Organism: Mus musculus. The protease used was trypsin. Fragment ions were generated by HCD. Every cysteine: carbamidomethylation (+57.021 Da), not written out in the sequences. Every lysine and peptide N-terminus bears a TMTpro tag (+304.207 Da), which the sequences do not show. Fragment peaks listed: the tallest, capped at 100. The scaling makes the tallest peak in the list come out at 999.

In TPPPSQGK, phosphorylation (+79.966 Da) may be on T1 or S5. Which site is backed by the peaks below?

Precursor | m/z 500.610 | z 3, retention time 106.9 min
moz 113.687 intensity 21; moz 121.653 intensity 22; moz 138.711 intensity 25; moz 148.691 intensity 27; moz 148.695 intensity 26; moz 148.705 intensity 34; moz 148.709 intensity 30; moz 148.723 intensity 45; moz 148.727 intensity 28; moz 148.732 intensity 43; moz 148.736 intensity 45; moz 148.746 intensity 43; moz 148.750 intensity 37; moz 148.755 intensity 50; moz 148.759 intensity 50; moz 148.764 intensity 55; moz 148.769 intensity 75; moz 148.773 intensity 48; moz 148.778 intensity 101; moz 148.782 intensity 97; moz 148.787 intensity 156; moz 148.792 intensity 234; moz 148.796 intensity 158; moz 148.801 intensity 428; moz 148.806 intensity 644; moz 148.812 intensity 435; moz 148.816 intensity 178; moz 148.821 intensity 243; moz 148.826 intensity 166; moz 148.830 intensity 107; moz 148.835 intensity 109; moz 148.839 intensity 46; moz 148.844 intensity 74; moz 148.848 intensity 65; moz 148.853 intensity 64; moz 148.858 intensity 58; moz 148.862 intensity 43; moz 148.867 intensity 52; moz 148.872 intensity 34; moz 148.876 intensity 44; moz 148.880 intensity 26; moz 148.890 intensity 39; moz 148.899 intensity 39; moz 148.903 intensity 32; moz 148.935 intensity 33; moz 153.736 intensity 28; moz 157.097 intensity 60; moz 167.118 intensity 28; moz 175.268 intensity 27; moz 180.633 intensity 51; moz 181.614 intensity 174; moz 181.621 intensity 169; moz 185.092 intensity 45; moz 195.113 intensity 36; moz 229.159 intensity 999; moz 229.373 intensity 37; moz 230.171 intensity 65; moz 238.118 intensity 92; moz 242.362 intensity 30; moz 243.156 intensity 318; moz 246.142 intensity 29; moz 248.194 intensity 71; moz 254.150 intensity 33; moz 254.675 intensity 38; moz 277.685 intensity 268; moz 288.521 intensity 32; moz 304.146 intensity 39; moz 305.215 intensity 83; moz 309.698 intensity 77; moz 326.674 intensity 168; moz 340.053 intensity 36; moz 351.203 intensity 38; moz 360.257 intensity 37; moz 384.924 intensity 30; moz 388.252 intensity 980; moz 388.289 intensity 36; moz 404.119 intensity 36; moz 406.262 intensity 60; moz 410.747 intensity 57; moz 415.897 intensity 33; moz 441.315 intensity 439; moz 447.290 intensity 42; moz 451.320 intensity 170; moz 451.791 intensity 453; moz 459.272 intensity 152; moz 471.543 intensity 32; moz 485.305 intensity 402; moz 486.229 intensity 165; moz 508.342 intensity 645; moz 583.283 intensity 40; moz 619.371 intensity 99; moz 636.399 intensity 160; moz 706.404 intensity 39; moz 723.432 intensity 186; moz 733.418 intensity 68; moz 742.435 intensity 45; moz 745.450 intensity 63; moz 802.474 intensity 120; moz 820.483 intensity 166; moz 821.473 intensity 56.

Modification at T1 explains b1+ at 486.229, y4+ at 723.432 and y5+ at 820.483; modification at S5 does not. The residue carrying it is T1: T[Phospho]PPPSQGK.

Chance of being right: 0.99
Peak labels:
508.34: y2+
485.31: b2-H3PO4+
723.43: y4+
451.32: y1+
820.48: y5+
486.23: b1+
636.40: y3+
459.27: y6++
802.47: y5-H2O+
619.37: y3-NH3+
305.22: cleaved tag
410.75: y5++
583.28: b2+
706.40: y4-NH3+
254.68: y2++